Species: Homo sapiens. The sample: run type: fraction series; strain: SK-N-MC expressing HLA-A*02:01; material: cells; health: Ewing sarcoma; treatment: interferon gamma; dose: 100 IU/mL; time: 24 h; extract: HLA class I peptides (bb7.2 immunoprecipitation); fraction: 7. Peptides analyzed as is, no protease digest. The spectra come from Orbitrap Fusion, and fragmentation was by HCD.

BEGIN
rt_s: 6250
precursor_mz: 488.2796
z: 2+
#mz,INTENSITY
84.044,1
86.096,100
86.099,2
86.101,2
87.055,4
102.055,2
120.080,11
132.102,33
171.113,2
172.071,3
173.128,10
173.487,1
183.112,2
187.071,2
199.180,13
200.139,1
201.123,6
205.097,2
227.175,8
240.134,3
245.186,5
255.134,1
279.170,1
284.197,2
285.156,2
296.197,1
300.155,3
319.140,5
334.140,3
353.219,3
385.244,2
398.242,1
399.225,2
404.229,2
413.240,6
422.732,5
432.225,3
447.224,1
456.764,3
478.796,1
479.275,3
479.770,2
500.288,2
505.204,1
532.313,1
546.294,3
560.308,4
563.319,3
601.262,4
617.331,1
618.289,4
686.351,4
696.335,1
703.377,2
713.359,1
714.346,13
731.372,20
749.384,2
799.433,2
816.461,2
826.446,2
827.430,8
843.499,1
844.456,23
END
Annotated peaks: y1 (132.10), y2 (245.19), y5 (563.32), y7 (749.38), b2 (227.18), b3 (284.20), b4 (413.24), b5 (560.31), b6 (617.33), b7 (731.37), b8 (844.46), y4-18 (398.24), y4-17 (399.23), y5-17 (546.29), b7-18 (713.36), b7-17 (714.35), b8-18 (826.45), b8-17 (827.43), a2 (199.18), a4 (385.24), a5 (532.31), a7 (703.38), a8 (816.46), precursor-18^2 (479.28), precursor-17^2 (479.77), int. LG (171.11), int. GN (172.07), int. GE (187.07), int. FG (205.10), int. GNL (285.16), int. LGE (300.16), int. FGN (319.14), int. GEF (334.14), int. FGNL (432.23), int. LGEF (447.22), imm E-18 (84.04), imm L/I (86.10), imm N (87.06), imm E (102.06), imm F (120.08)
First choice: ILGEFGNLI
Estimated confidence: 0.98
Modifications: none
Molecular formula: C46H74N10O13
Calculated mass: 974.5437 Da
Precursor error: +1.0 ppm
Matched intensity: 82%
Measured neutral mass: 974.545 Da
Order not shown by the fragments: none